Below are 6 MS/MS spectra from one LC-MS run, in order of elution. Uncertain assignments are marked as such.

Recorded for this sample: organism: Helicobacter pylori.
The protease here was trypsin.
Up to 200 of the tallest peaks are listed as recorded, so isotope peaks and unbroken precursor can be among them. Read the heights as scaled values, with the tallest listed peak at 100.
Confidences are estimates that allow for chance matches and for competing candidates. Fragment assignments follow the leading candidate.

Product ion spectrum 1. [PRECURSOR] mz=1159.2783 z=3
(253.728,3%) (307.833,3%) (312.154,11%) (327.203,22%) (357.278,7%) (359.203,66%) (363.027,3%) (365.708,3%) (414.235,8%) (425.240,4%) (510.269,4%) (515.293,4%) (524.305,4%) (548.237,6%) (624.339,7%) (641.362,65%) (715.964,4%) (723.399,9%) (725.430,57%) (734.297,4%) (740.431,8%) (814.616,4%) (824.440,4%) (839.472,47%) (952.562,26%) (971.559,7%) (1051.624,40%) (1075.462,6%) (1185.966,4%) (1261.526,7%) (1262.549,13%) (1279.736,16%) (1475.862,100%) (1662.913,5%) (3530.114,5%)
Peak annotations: nothing assigned
Possible sequences: no peptide assigned

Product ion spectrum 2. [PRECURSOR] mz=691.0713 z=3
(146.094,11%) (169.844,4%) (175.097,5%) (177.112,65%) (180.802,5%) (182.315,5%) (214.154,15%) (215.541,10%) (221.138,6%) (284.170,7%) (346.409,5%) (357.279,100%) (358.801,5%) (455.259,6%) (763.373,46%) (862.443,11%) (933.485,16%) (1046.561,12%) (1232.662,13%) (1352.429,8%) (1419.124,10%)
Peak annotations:
  284.17 y(2)
  763.37 y(7)
  862.44 y(8)
  933.49 y(9)
  1046.56 y(10)
  1232.66 y(12)
  214.15 a(2)
Possible sequences:
  QILTGVLLSVLAVSSAYAHK with an M+1 precursor, probability 90%

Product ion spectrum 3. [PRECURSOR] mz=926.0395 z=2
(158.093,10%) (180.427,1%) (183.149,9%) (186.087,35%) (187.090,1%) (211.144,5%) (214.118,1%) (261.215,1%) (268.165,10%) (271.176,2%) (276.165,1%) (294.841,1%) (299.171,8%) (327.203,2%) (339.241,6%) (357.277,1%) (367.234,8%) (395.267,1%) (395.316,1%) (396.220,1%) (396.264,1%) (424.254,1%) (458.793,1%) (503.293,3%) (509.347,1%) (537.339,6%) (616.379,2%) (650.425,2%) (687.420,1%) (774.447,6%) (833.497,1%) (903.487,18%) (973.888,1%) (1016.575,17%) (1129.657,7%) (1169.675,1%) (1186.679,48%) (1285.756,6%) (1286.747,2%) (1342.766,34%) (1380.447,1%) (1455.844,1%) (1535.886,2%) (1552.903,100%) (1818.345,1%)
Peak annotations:
  276.17 y(2)
  503.29 y(4)
  616.38 y(5)
  687.42 y(6)
  774.45 y(7)
  903.49 y(8)
  1016.58 y(9)
  1129.66 y(10)
  1186.68 y(11)
  1285.76 y(12)
  1342.77 y(13)
  1455.84 y(14)
  1552.90 y(15)
  833.50 y(16)++
  186.09 b(2)
  299.17 b(3)
  396.22 b(4)
  1535.89 y(15)-NH3
  158.09 a(2)
  271.18 a(3)
  183.15 int(IP-CO)
  211.14 int(IP)
  214.12 int(GVG)
  268.17 int(PIG)
  327.20 int(IGVG)
  367.23 int(PIGV)
  395.27 int(AIPI)
  424.25 int(PIGVG)
  537.34 int(PIGVGL)
  187.09 b(2) isotope
Possible sequences:
  (+57.02)-GAIPIGVGLIESAINLTR, probability 70%

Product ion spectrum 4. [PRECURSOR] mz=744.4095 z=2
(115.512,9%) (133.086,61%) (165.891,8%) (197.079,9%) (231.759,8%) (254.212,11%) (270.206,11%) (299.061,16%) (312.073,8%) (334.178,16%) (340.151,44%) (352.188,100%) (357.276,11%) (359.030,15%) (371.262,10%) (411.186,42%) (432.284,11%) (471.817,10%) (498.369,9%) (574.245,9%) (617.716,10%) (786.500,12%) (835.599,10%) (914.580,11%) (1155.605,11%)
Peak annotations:
  432.28 y(4)
  786.50 y(7)
  914.58 y(8)
  340.15 b(3)
  411.19 b(4)
  574.25 b(5)
Possible sequences:
  LN(-17.03)EAYQILQTALK, probability 25%
  IN(-17.03)EAYQILQTALK, probability 15%
Mass alone cannot separate the I and L versions.

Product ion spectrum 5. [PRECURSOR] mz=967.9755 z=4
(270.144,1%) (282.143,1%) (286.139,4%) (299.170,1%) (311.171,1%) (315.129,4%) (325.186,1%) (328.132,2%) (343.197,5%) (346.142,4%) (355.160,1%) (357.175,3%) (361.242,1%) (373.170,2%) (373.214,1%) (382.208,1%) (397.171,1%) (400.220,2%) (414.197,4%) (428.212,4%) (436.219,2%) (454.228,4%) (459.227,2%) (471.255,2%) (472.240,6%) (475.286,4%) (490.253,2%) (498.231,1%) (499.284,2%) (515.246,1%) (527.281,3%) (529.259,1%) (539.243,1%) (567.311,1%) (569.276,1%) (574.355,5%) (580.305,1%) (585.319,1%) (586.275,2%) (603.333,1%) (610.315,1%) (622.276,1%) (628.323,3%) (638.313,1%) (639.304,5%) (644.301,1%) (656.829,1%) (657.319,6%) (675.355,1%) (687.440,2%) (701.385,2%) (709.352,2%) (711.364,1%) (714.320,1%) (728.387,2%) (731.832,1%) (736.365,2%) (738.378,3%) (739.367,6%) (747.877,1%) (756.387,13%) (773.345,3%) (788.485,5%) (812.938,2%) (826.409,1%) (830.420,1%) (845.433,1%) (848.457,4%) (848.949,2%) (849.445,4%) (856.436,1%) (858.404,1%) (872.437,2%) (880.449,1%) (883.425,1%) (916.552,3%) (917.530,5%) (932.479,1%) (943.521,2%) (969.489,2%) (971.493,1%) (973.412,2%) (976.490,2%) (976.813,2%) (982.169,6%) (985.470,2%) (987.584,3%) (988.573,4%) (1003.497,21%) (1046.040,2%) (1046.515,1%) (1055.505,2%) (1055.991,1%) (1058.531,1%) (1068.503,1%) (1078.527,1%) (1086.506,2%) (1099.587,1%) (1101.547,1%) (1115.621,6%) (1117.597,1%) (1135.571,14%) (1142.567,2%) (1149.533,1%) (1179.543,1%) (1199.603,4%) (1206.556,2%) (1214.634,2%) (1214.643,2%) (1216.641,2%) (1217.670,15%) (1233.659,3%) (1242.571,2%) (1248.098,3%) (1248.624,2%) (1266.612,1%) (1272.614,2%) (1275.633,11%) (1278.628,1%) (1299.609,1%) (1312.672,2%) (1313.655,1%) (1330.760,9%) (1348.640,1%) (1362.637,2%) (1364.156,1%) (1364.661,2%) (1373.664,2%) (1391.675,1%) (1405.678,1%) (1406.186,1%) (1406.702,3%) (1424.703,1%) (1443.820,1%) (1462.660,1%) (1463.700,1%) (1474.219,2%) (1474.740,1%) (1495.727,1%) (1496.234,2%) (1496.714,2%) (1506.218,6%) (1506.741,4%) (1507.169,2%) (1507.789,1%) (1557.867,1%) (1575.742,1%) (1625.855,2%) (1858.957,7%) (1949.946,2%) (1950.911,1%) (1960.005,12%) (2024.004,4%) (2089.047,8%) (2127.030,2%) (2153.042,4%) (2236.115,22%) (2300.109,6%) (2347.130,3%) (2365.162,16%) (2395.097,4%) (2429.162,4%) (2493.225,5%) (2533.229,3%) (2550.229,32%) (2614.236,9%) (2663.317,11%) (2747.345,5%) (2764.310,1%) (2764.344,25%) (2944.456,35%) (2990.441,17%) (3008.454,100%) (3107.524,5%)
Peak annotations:
  701.39 y(6)
  943.52 y(8)
  1214.64 y(10)
  880.45 y(15)++
  2024.00 y(17)
  2153.04 y(18)
  2300.11 y(19)
  2429.16 y(20)
  2614.24 y(22)
  1364.16 y(23)++
  343.20 b(3)
  471.26 b(4)
  586.28 b(5)
  657.32 b(6)
  756.39 b(7)
  656.83 y(11)-NH3++
  848.46 y(15)-CH4SO++
  1858.96 y(16)-CH4SO
  1960.01 y(17)-CH4SO
  1003.50 y(17)-H2O++
  2089.05 y(18)-CH4SO
  1068.50 y(18)-NH3++
  2236.12 y(19)-CH4SO
  2365.16 y(20)-CH4SO
  1206.56 y(20)-NH3++
  2493.23 y(21)-CH4SO
  2550.23 y(22)-CH4SO
  2663.32 y(23)-CH4SO
  1405.68 y(24)-H2O++
  325.19 b(3)-H2O
  454.23 b(4)-NH3
  639.30 b(6)-H2O
  738.38 b(7)-H2O
  739.37 b(7)-NH3
  1575.74 b(27)-H2O++
  728.39 a(7)
  1364.66 y(23)++ isotope
  1406.19 y(24)-H2O++ isotope
Possible sequences:
  TQLQDAVPM(+57.02)TLGQEFETYALM(+15.99)VDRDIEQVLDAR, probability 25%
  TQLQDAVPMTLGQE(+57.02)FETYALM(+15.99)VDRDIEQVLDAR, probability 10%
Positional isomers that this scan does not fully resolve.

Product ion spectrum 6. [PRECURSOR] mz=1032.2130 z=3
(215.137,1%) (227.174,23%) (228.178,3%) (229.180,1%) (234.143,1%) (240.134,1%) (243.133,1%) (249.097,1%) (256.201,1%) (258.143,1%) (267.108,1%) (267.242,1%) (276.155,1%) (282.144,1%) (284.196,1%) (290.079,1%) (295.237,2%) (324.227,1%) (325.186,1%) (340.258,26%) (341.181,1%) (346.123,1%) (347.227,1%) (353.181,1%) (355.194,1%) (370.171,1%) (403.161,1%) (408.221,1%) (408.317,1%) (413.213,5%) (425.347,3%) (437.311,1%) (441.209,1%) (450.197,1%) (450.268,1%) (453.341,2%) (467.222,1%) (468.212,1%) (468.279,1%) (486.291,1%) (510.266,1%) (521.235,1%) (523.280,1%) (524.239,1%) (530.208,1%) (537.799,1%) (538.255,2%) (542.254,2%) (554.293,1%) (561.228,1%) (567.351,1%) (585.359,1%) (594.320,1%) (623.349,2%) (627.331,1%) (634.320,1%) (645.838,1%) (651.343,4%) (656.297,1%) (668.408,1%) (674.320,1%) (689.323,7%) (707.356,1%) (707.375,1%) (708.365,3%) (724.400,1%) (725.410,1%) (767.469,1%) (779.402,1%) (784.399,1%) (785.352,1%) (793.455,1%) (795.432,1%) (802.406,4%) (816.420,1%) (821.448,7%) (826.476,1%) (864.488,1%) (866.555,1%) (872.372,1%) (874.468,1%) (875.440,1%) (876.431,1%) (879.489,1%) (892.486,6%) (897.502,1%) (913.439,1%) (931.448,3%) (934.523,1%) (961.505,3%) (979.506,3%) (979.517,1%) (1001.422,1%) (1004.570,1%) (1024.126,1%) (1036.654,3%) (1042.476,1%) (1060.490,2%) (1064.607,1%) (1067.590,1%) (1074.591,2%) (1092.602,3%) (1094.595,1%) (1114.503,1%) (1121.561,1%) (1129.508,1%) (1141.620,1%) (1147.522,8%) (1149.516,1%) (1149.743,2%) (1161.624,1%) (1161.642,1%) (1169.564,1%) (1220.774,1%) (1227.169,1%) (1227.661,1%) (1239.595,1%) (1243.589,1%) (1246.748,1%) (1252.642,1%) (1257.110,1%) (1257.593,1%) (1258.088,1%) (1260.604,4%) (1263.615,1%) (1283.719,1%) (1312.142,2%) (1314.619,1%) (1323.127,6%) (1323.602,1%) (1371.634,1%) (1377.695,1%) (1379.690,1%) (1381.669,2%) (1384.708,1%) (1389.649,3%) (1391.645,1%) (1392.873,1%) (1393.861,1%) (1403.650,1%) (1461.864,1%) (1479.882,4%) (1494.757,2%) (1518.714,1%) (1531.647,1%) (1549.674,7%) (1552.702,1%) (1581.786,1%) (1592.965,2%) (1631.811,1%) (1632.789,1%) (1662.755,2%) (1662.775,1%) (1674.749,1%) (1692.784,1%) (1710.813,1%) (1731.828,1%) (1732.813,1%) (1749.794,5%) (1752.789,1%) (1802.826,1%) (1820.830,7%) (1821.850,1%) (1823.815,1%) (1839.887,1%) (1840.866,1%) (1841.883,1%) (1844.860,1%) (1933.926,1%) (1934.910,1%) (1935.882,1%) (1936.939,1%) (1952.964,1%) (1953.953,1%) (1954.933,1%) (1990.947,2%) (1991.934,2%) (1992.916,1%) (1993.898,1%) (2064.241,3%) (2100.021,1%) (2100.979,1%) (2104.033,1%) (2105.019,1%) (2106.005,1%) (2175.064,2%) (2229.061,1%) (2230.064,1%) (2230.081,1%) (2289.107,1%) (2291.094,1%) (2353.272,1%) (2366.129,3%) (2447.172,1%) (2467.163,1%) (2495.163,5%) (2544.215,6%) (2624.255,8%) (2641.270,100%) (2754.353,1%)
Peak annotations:
  276.16 y(2)
  413.21 y(3)
  542.25 y(4)
  689.32 y(5)
  802.41 y(6)
  931.45 y(7)
  1060.49 y(8)
  1147.52 y(9)
  1260.60 y(10)
  1389.65 y(11)
  1549.67 y(12)
  1662.76 y(13)
  1749.79 y(14)
  1820.83 y(15)
  1933.93 y(16)
  1990.95 y(17)
  2104.03 y(18)
  2175.06 y(19)
  2289.11 y(20)
  2447.17 y(22)
  2544.22 y(23)
  2641.27 y(24)
  2754.35 y(25)
  227.17 b(2)
  340.26 b(3)
  453.34 b(4)
  258.14 y(2)-H2O
  524.24 y(4)-H2O
  784.40 y(6)-H2O
  913.44 y(7)-H2O
  1042.48 y(8)-H2O
  1129.51 y(9)-H2O
  1243.59 y(10)-NH3
  1371.63 y(11)-H2O
  1802.83 y(15)-H2O
  1263.62 y(23)-H2O++
  2624.26 y(24)-NH3
  1312.14 y(24)-H2O++
  425.35 a(4)
  215.14 int(EL-CO)
  243.13 int(EL)
  249.10 int(EH-H2O)
  267.11 int(EH)
  282.14 int(PPS)
  284.20 int(LGI)
  290.08 int(C(+57.02)E)
  324.23 int(LIP)
  346.12 int(SEE)
  353.18 int(PPSA)
  370.17 int(PSAN)
  403.16 int(IC(+57.02)E)
  437.31 int(ILIP)
  441.21 int(PSANA)
  467.22 int(PPSAN)
  554.29 int(PSANAL)
  228.18 b(2) isotope
  229.18 b(2) 2nd isotope
  1991.93 y(17) isotope
  2105.02 y(18) isotope
  2106.01 y(18) 2nd isotope
Possible sequences:
  LILIPPSANALGIASIC(+57.02)ELSEEIFEHEK with an M+1 precursor, probability 35%
  LILIPPSANALGIASLC(+57.02)ELSEEIFEHEK with an M+1 precursor, probability 35%
  IILIPPSANALGIASIC(+57.02)ELSEEIFEHEK with an M+1 precursor, probability 25%
Mass alone cannot separate the I and L versions.